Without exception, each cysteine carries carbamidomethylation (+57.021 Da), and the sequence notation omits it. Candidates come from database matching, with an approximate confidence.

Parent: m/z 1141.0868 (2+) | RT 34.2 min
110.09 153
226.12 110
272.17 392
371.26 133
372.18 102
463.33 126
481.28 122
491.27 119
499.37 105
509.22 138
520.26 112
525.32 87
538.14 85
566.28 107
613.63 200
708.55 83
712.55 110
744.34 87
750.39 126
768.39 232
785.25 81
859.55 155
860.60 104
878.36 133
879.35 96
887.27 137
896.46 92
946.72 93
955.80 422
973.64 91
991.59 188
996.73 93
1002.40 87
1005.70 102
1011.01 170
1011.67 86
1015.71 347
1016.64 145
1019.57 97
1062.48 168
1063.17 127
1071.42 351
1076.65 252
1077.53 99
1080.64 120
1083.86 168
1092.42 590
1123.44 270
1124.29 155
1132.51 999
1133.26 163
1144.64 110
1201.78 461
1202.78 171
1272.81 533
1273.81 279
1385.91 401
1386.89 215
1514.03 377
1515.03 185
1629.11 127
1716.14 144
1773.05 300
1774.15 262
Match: ENQHGSDKLAGEGVFVNKVPR
Conf.: 0.99
Alternative assignments: -
Mods: none | Formula: C98H157N31O32 | Error: -0.9 ppm | Share of listed intensity explained: 72% | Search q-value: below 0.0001 | Protein match: Uncharacterized protein (TGME49_225690, S8G5U5) | Protein positions: 402-422 | Species: Toxoplasma gondii | Precursor neutral mass: 2280.159 Da | Residues whose order the peaks leave open: G13-V14, P20-R21
Peaks accounted for: 1132.51 precursor-H2O++ | 1272.81 y12+ | 1201.78 y11+ | 955.80 y18++ | 1385.91 y13+ | 272.17 y2+ | 1514.03 y14+ | 1015.71 y9+ | 1773.05 y17+ | 1273.81 y12+ 13C | 1774.15 y17+ 13C | 1076.65 y20++ | 768.39 b7+ | 1386.89 y13+ 13C | 613.63 y5+ | 991.59 b9-H2O+ | 1515.03 y14+ 13C | 1202.78 y11+ 13C | 859.55 y7+ | 110.09 H immonium | 1016.64 y9+ 13C | 1716.14 y16+ | 509.22 b4+ | 887.27 y17++ | 371.26 y3+ | 878.36 b8-H2O+ or y17-H2O++ | 1629.11 y15+ | 750.39 b7-H2O+ | 481.28 a4+ | 1080.64 b10+ | 491.27 b4-H2O+ | 1144.64 y10+ | 712.55 y6+ | 226.12 b2-H2O+ | 566.28 b5+ | 499.37 y4+ | 860.60 y7+ 13C | 1005.70 b19++ | 1019.57 y19++ | 946.72 y18-H2O++ | 896.46 b8+

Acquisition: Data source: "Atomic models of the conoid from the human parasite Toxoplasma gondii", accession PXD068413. The sample under study is from Toxoplasma gondii. The proteins were cleaved with trypsin. Acquisition was done on Orbitrap Eclipse. Expect fragment mass errors of up to 0.5 m/z.